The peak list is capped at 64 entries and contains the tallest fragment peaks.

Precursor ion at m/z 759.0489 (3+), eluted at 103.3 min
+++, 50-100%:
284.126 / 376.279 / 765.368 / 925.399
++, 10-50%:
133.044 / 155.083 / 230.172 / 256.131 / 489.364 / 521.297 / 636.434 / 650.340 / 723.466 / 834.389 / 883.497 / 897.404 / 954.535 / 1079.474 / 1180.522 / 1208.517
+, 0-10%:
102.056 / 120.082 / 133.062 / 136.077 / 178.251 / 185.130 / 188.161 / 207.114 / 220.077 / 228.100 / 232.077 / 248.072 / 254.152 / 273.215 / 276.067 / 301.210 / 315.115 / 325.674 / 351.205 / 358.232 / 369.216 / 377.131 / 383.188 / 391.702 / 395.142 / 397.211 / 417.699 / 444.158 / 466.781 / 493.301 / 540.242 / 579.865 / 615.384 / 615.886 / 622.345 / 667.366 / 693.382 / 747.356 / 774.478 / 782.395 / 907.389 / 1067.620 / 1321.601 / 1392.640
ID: [+229.1629]-AGYEDC[+57.0215]PGELAC[+57.0215]SFLK[+229.1629]
P(correct): 0.99
Close rivals: nothing close
PTMs: a TMT 6/10/11-plex tag on the N-terminus, carbamidomethylation on C6, carbamidomethylation on C12 and a TMT 6/10/11-plex tag on K16
Molecular formula: C94[13C]8H157N21[15N]2O31S2
Calculated mass: 2274.1066 Da
Precursor error: +8.0 ppm
Share of listed intensity explained: 89%
Species: Desulfitobacterium hafniense
Matched peaks: 376.279 [y(1)], 489.364 [y(2)], 636.434 [y(3)], 723.466 [y(4)], 883.497 [y(5)], 954.535 [y(6)], 1067.620 [y(7)], 301.210 [b(1)], 358.232 [b(2)], 521.297 [b(3)], 650.340 [b(4)], 765.368 [b(5)], 925.399 [b(6)], 1079.474 [b(8)], 1208.517 [b(9)], 1321.601 [b(10)], 1392.640 [b(11)], 667.366 [y(10)-NH3++], 747.356 [b(5)-H2O], 907.389 [b(6)-H2O], 273.215 [a(1)], 493.301 [a(3)], 622.345 [a(4)], 897.404 [a(6)], 1180.522 [a(9)], 155.083 [internal PG], 185.130 [internal LA], 220.077 [internal C[+57.0215]S-CO], 232.077 [internal AC[+57.0215]], 248.072 [internal C[+57.0215]S], 276.067 [internal DC[+57.0215]], 284.126 [internal PGE], 315.115 [internal C[+57.0215]PG], 377.131 [internal C[+57.0215]SF-H2O], 395.142 [internal C[+57.0215]SF], 397.211 [internal PGEL], 444.158 [internal C[+57.0215]PGE], 102.056 [immonium E], 120.082 [immonium F], 133.044 [immonium C(cam)], 136.077 [immonium Y], 230.172 [tag ion]

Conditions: In terms of species, the sample is from Desulfitobacterium hafniense DCB-2. Sample details: strain: DCB-2; material: cells; extract: OFF-Gel peptide fraction; fraction: 01. Cleaved with trypsin. Fragmentation by HCD; spectra measured on Orbitrap Fusion Lumos.